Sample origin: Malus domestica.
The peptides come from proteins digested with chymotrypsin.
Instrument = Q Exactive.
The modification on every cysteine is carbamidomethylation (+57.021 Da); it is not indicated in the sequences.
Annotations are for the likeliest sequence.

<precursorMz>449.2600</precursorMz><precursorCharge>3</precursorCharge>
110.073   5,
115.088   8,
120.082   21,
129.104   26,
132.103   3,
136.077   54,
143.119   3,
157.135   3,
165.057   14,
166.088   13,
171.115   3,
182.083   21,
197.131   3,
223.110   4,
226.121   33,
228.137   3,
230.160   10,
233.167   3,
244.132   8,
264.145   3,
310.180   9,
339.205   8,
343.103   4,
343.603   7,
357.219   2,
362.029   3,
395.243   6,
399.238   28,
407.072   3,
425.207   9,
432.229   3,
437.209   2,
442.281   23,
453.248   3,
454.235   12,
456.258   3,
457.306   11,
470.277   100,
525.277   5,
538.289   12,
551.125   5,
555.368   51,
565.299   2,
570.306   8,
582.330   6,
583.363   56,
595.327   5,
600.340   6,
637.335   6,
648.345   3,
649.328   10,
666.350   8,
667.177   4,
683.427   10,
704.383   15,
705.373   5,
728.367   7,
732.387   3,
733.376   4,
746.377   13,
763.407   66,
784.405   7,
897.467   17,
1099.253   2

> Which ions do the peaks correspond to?
182.083 = y1; 310.180 = y2; 425.207 = y3; 538.289 = y4; 666.350 = y5; 763.407 = y6; 595.327 = y10++; 399.238 = b3; 470.277 = b4; 583.363 = b5; 648.345 = y5-H2O; 649.328 = y5-NH3; 746.377 = y6-NH3; 453.248 = b4-NH3; 442.281 = a4; 555.368 = a5; 226.121 = int(PQ); 244.132 = int(DK); 339.205 = int(IPQ); 357.219 = int(IDK); 454.235 = int(PQID); 582.330 = int(PQIDK); 136.077 = Y immonium

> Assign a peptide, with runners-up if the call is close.
#1 RIEAIPQIDKY - 0.99

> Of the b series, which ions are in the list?
b3, b4 and b5.